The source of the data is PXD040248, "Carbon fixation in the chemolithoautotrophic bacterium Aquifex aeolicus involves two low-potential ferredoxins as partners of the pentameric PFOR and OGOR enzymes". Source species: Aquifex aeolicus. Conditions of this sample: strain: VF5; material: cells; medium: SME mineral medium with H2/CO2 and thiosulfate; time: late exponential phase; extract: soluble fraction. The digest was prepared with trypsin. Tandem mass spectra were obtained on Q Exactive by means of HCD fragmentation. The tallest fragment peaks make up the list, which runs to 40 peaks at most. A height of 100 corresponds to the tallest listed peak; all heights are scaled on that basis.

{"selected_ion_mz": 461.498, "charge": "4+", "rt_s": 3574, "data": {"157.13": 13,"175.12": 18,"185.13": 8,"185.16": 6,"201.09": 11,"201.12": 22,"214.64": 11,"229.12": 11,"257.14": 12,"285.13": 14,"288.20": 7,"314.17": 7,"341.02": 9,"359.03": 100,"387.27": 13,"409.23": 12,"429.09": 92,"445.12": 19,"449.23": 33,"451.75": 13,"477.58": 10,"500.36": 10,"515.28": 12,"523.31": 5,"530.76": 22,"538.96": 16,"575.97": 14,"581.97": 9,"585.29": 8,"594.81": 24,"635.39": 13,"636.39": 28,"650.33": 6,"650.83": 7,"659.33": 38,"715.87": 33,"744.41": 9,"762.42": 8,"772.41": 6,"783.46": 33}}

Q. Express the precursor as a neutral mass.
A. 1841.963 Da; that is (m/z − 1.00728) times 4.

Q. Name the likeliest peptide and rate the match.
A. VEALLEKYPENEPRR, 0.99

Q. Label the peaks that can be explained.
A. 157.13: int(AL-CO); 175.12: y1; 185.13: int(AL); 201.09: int(EA); 201.12: a2; 214.64: y3(2+); 229.12: b2; 314.17: int(EAL); 449.23: y7(2+); 477.58: y11(3+); 515.28: y12(3+); 530.76: y8(2+); 538.96: y13(3+); 581.97: y14(3+); 594.81: y9(2+); 650.33: y10-H2O(2+); 650.83: y10-H2O(2+) M+1; 659.33: y10(2+); 715.87: y11(2+); 772.41: y12(2+); 783.46: b7

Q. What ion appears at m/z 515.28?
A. The identity of the m/z 515.28 peak is y12(3+): the last 12 residues (LLEKYPENEPRR), charge 3+.